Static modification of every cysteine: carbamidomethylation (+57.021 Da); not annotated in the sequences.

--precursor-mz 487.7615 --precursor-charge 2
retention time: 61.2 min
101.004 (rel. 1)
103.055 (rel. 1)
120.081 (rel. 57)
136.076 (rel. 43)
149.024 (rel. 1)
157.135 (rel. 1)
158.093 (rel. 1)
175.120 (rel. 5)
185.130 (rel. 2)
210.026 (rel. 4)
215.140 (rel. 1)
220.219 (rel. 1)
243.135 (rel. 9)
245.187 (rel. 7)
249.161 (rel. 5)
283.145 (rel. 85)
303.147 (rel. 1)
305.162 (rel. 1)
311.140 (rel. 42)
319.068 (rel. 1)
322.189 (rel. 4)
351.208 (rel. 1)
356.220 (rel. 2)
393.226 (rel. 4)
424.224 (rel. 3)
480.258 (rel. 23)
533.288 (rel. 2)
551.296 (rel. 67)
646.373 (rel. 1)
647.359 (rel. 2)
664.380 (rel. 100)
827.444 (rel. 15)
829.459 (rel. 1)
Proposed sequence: YFLRGYR - 50%; else something else - 50%
Observed mass: 973.508 Da
Fragment annotation: 175.120 y1, 551.296 y4, 664.380 y5, 311.140 b2, 424.224 b3, 158.093 y1-NH3, 647.359 y5-NH3, 283.145 a2, 120.081 immonium F, 136.076 immonium Y

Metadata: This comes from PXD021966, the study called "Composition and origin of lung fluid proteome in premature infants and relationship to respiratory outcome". Taxon: Homo sapiens. Experimental condition: material: tracheal aspirate; clinical group: intubated premature infant with lung injury. Protease for the digest: trypsin. Acquisition details: instrument Q Exactive, fragmentation HCD.